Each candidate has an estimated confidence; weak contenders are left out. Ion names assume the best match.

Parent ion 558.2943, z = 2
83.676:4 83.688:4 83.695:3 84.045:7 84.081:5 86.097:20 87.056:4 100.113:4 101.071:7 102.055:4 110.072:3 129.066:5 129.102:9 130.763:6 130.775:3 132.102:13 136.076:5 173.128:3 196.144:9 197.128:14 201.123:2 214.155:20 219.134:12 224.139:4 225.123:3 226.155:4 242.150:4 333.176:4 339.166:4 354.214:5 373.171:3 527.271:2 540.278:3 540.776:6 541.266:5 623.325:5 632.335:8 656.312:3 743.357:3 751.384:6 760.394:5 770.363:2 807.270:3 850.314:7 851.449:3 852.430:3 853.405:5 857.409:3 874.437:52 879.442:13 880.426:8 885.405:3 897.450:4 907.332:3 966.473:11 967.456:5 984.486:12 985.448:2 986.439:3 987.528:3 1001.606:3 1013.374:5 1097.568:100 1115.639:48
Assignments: immonium E-H2O = 84.045, immonium L/I = 86.097, immonium N = 87.056, a1 = 101.071, immonium E = 102.055, y1 = 132.102, y2-H2O = 201.123, a2 = 214.155, y2 = 219.134, b2-H2O = 224.139, b2-NH3 = 225.123, b2 = 242.150, b3-NH3 = 339.166, NQRQ internal = 527.271, b5-NH3 = 623.325, y5 = 632.335, b6-NH3 = 751.384, y6 = 760.394, y7-NH3 = 857.409, y7 = 874.437, b7-H2O = 879.442, b7-NH3 = 880.426, b7 = 897.450, b8-H2O = 966.473, b8-NH3 = 967.456, b8 = 984.486, y8 = 987.528
Putative peptide: QINQRQESL
Confidence: 0.99
PTMs: none | Chemical formula: C45H78N16O17 | Precursor error: +0.9 ppm | Explained intensity: 45% | Bond coverage: 6 of 8 | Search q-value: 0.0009 | Organism: Homo sapiens | Observed mass: 1114.574 Da | Order not fixed by the main ion series: R5-E7

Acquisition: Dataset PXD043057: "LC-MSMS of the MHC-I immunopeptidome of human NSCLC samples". The sample comes from Homo sapiens. Conditions of this sample: material: lung tumor tissue; clinical group: non-small cell lung carcinoma; extract: MHC class I immunoprecipitation (W6/32), eluted peptides. Data were acquired on peptides that had not been treated with a protease. The experiment used orbitrap as its mass spectrometer.